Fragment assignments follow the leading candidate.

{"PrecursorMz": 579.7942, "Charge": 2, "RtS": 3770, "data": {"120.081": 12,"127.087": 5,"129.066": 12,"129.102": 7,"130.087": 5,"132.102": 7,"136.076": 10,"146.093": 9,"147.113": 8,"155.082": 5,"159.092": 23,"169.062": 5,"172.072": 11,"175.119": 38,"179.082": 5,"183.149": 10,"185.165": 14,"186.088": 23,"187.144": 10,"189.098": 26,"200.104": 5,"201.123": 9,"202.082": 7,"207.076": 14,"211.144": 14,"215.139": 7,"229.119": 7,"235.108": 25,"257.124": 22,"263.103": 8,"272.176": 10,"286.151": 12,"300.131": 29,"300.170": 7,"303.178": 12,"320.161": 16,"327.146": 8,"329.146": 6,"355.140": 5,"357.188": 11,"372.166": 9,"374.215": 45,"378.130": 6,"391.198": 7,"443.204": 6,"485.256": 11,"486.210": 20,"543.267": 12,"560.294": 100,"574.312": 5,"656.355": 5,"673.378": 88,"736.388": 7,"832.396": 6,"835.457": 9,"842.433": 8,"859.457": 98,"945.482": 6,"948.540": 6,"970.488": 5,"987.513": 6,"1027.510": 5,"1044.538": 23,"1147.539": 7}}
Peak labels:
175.119,y1 +R
303.178,y2 +Q
374.215,y3 +A
560.294,y4 +W
673.378,y5 +L
859.457,y6 +W
987.513,y7 +Q
1044.538,y8 +G
172.072,b2 +(carb)-AG
300.131,b3 +Q
486.210,b4 +W
286.151,y2-NH3
357.188,y3-NH3
543.267,y4-NH3
656.355,y5-NH3
842.433,y6-NH3
970.488,y7-NH3
1027.510,y8-NH3
186.088,GQ internal
200.104,AQ internal
272.176,WL-CO internal
300.170,WL internal
372.166,GQW internal
159.092,imm(W)
Proposed peptide: (carb)-AGQWLWAQR
Confidence in the match: confident
Other candidates: -
Mods: carbamylation on the N-terminus; Molecular formula: C53H75N17O13; Calculated monoisotopic mass: 1157.5730 Da; Share of listed intensity explained: 62%; Bonds covered: 8 of 8; Protein's organism: Homo sapiens; Precursor neutral mass: 1157.574 Da; Order not shown by the fragments: none

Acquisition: The sample under study is from Homo sapiens. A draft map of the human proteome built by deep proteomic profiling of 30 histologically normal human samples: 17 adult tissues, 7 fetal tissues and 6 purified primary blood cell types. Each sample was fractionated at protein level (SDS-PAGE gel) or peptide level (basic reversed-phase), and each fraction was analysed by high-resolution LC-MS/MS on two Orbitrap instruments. The sample: clinical group: histologically normal; time: adult; material: monocytes; extract: basic reversed-phase peptide fractionation; method: basic reversed-phase fractionation, LTQ Orbitrap Elite; fraction: 17. The proteins had been digested by trypsin. Fragmented using HCD.